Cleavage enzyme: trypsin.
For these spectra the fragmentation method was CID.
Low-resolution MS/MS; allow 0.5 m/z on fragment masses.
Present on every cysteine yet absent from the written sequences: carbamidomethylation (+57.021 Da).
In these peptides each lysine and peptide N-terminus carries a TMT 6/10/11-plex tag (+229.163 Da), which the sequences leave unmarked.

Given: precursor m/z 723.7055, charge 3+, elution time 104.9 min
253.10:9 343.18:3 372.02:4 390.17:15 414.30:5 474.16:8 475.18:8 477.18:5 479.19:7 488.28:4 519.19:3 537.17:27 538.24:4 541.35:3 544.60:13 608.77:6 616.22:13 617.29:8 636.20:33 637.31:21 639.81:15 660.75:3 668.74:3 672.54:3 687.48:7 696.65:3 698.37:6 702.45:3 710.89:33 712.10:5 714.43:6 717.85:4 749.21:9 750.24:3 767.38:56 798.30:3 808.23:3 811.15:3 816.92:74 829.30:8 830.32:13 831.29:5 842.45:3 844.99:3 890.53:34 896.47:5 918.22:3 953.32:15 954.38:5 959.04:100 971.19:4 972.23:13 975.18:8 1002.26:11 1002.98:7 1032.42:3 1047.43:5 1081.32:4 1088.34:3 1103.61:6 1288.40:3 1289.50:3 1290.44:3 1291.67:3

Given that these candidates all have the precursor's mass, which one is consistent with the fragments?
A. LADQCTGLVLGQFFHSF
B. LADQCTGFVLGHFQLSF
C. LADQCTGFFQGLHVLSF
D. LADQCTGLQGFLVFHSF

LADQCTGLQGFLVFHSF, candidate D.

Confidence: high
Peak annotations:
959.04: b15++
816.92: b13++
767.38: b12++
890.53: b14++
636.20: y5
710.89: b11++
537.17: y4
390.17: y3
953.32: y8
544.60: b8++
1002.26: b16++
253.10: y2
749.21: y6
608.77: b9++
414.30: b2
896.47: y7
954.38: y8 13C
477.18: y8++
372.02: y3-H2O
538.24: y4 13C
1081.32: y9
343.18: b1
519.19: y4-H2O
1088.34: b8
541.35: y9++
750.24: y6 13C
918.22: b6